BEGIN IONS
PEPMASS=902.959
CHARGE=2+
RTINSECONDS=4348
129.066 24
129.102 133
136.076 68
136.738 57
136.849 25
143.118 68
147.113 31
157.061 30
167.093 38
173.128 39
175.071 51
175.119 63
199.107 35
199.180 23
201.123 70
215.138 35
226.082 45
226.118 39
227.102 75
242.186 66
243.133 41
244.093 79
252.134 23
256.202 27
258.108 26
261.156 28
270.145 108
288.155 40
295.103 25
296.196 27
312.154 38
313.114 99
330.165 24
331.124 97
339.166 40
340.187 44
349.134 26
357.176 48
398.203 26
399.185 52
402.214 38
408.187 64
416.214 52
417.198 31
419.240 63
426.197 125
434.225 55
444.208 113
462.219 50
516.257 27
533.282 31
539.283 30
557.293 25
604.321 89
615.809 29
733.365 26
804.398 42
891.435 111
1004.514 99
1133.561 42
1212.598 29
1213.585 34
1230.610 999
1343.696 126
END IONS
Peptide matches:
1. SSSSLLPELSAEANPFR, probability 0.99
Explained intensity: 69% | Backbone bonds with an ion: 13 of 16 | Protein match: Z-ring associated protein G (zapG, P0ADW5) | Species: Escherichia coli
Peak annotations: 175.12 is y1+ | 419.24 is y3+ | 533.28 is y4+ | 604.32 is y5+ | 733.37 is y6+ | 804.40 is y7+ | 891.44 is y8+ | 1004.51 is y9+ | 1133.56 is y10+ | 1230.61 is y11+ | 615.81 is y11++ | 1343.70 is y12+ | 175.07 is b2+ | 349.13 is b4+ | 462.22 is b5+ | 402.21 is y3-NH3+ | 516.26 is y4-NH3+ | 1212.60 is y11-H2O+ | 1213.59 is y11-NH3+ | 157.06 is b2-H2O+ | 244.09 is b3-H2O+ | 331.12 is b4-H2O+ | 444.21 is b5-H2O+ | 557.29 is b6-H2O+ | 434.23 is a5+ | 173.13 is int. SL-CO | 199.11 is int. PE-CO | 201.12 is int. SL | 215.14 is int. EL-CO | 227.10 is int. PE | 243.13 is int. EL | 270.15 is int. SSL-H2O | 288.16 is int. SSL | 312.15 is int. ELS-H2O | 330.17 is int. ELS | 340.19 is int. LPE

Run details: The sample originates from Escherichia coli. Cleaved with trypsin. Instrument used: Q Exactive. Fragmentation used: HCD.